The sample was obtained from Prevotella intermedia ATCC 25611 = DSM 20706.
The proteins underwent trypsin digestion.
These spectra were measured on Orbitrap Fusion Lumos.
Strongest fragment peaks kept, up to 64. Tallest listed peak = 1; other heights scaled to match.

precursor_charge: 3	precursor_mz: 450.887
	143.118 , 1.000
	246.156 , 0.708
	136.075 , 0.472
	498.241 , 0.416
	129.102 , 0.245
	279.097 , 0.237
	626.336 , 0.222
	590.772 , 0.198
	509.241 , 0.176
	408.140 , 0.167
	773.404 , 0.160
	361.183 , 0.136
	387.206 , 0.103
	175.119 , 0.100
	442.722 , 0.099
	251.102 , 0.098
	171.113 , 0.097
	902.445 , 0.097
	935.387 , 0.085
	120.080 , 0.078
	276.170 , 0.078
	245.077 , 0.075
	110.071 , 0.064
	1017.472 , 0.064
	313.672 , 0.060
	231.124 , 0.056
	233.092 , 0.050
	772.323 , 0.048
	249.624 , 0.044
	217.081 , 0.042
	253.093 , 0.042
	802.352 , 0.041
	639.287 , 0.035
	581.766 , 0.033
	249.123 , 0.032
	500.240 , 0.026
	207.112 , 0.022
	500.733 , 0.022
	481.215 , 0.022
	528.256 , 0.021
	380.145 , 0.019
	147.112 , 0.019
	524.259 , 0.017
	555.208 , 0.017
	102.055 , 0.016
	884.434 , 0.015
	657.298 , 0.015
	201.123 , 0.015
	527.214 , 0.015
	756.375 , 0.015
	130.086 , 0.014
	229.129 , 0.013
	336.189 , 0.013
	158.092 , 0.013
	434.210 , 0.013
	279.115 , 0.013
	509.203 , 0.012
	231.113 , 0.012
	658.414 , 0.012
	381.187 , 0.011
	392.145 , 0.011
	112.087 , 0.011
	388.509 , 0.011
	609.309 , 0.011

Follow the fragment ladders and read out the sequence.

Neutral precursor mass: 1349.639 Da, from m/z 450.887 at charge 3+.

y ions read from the C-terminal end; the starting point is water plus a proton (19.018):
y1 175.119: +156.101 = R
y2 246.156: +71.037 = A
y3 361.183: +115.027 = D
y4 498.241: +137.058 = H
y5 626.336: +128.095 = K
y6 773.404: +147.068 = F
y7 902.445: +129.041 = E
y8 1017.472: +115.027 = D
Beyond the last y ion, up to the whole peptide (MH+): 333.17 = an unassigned stretch

Sequence with mass gaps: [333.17 Da]DEFKHDAR.

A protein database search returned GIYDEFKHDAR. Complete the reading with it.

333.17: GIY, 333.169 by calculation
Whole peptide: calculated 1349.636 Da, measured 1349.639.

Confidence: confident, 99%
Assigned peaks: immonium E (102.055), immonium H (110.071), immonium R-NH3 (112.087), immonium F (120.080), immonium Y (136.075), a2 (143.118), y1-NH3 (158.092), b2 (171.113), y1 (175.119), internal DE-CO (217.081), y2-NH3 (229.129), internal DE (245.077), y2 (246.156), y4(2+) (249.624), internal YD-CO (251.102), internal HD (253.093), internal FK (276.170), internal YD (279.097), y5(2+) (313.672), y3 (361.183), internal KHD (381.187), y6(2+) (387.206), internal DEF (392.145), internal YDE (408.140), y7-H2O(2+) (442.722), y4-NH3 (481.215), y4 (498.241), y8-H2O(2+) (500.240), y8(2+) (509.241), internal FKHD (528.256), internal YDEF (555.208), y9-H2O(2+) (581.766), y9(2+) (590.772), y5-NH3 (609.309), y5 (626.336), y6-NH3 (756.375), y6 (773.404), y7-H2O (884.434), y7 (902.445), y8 (1017.472)